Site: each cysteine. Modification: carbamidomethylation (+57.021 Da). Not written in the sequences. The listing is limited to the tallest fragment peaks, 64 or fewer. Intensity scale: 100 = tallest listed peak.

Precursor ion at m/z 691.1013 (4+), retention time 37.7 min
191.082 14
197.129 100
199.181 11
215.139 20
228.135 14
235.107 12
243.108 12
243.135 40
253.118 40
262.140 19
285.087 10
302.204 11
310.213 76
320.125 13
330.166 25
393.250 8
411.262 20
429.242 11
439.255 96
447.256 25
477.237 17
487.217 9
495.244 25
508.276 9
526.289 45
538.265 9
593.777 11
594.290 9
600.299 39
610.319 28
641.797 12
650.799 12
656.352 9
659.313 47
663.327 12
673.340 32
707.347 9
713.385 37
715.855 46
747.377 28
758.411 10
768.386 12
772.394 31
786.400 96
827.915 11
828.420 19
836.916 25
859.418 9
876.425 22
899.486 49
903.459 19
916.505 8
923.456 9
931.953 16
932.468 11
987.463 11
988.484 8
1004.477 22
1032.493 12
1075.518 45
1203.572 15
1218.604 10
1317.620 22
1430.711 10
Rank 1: SVGGKEDLIW(+3.99)ELLNQAQEHYGKDK, 90%
Modified residues: oxidation to kynurenine on W10; Formula: C121H189N33O41; Calculated mass: 2760.3719 Da; Explained intensity: 50%
Peak assignments:
mz,ion
786.400,b8
899.486,b9
659.313,y11^2
715.855,y12^2
1075.518,y9
243.135,internal EL
772.394,y13^2
610.319,y5
747.377,y6
836.916,y14^2
447.256,y4
876.425,y7
1317.620,y11
1004.477,y8
215.139,internal EL-CO
828.420,y14-H2O^2 M+1
262.140,y2
931.953,y15^2
1203.572,y10
228.135,internal LN
320.125,internal W(+3.99)E
768.386,b8-H2O
243.108,internal NQ
650.799,y11-NH3^2
827.915,y14-H2O^2
593.777,y10-NH3^2
987.463,y8-NH3
429.242,b5
1218.604,b11
1430.711,y12
707.347,y12-NH3^2
538.265,y9^2
988.484,y16^2

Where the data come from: The sample is from Ursus arctos arctos. EDTA plasma denatured with deoxycholate, reduced, alkylated, 50K MWCO filtration, permeate trypsin digested, StageTip desalted; nanoLC (C18, 60 min gradient) Q Exactive HF, data-dependent top-20 HCD, positive mode. Sample details: material: blood plasma (EDTA); extract: 50K MWCO filter permeate. Digestion protease: trypsin. The mass spectrometer used was Q Exactive HF, with HCD as the fragmentation method.